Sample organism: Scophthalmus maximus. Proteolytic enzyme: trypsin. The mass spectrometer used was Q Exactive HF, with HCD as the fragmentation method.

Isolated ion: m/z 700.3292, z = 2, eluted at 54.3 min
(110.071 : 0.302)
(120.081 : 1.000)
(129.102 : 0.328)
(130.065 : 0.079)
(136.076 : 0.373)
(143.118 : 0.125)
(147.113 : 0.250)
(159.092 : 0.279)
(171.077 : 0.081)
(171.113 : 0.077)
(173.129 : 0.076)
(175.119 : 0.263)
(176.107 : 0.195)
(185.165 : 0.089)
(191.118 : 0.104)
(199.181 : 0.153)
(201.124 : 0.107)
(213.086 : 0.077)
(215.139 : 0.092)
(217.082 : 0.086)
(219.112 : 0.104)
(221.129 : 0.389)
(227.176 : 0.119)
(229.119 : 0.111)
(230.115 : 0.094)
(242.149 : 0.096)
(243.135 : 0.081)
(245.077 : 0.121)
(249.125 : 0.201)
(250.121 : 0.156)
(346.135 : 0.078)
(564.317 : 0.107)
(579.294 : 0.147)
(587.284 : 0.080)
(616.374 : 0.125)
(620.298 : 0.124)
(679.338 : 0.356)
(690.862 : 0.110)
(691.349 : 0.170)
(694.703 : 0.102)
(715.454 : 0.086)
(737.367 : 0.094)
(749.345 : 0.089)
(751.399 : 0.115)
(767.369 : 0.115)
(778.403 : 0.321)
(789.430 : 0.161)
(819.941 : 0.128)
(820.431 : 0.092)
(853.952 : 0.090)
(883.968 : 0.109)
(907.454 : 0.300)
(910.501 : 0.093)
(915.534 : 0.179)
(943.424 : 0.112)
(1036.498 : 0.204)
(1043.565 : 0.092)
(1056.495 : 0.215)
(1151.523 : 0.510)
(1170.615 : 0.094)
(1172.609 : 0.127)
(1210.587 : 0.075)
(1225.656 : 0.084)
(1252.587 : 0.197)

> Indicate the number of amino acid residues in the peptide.
It has 11 residues.

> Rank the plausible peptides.
FTDEEVDELFR
Match confidence: fairly confident
Other contenders: n/a

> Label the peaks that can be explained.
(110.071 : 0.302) ?
(120.081 : 1.000) imm. F
(129.102 : 0.328) ?
(130.065 : 0.079) ?
(136.076 : 0.373) ?
(143.118 : 0.125) ?
(147.113 : 0.250) ?
(159.092 : 0.279) ?
(171.077 : 0.081) ?
(171.113 : 0.077) ?
(173.129 : 0.076) ?
(175.119 : 0.263) y1
(176.107 : 0.195) ?
(185.165 : 0.089) ?
(191.118 : 0.104) ?
(199.181 : 0.153) ?
(201.124 : 0.107) ?
(213.086 : 0.077) ?
(215.139 : 0.092) ?
(217.082 : 0.086) ?
(219.112 : 0.104) ?
(221.129 : 0.389) a2
(227.176 : 0.119) ?
(229.119 : 0.111) ?
(230.115 : 0.094) ?
(242.149 : 0.096) ?
(243.135 : 0.081) ?
(245.077 : 0.121) ?
(249.125 : 0.201) b2
(250.121 : 0.156) ?
(346.135 : 0.078) b3-H2O
(564.317 : 0.107) y4
(579.294 : 0.147) ?
(587.284 : 0.080) ?
(616.374 : 0.125) ?
(620.298 : 0.124) ?
(679.338 : 0.356) y5
(690.862 : 0.110) ?
(691.349 : 0.170) ?
(694.703 : 0.102) ?
(715.454 : 0.086) ?
(737.367 : 0.094) ?
(749.345 : 0.089) ?
(751.399 : 0.115) ?
(767.369 : 0.115) ?
(778.403 : 0.321) y6
(789.430 : 0.161) ?
(819.941 : 0.128) ?
(820.431 : 0.092) ?
(853.952 : 0.090) ?
(883.968 : 0.109) ?
(907.454 : 0.300) y7
(910.501 : 0.093) ?
(915.534 : 0.179) ?
(943.424 : 0.112) ?
(1036.498 : 0.204) y8
(1043.565 : 0.092) ?
(1056.495 : 0.215) ?
(1151.523 : 0.510) y9
(1170.615 : 0.094) ?
(1172.609 : 0.127) ?
(1210.587 : 0.075) ?
(1225.656 : 0.084) ?
(1252.587 : 0.197) y10

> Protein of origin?
EF-hand domain-containing protein (F2P81_021812, A0A6A4S171), residues 193 to 203 (not unique: other genes encoding it, 3).

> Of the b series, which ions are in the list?
b2.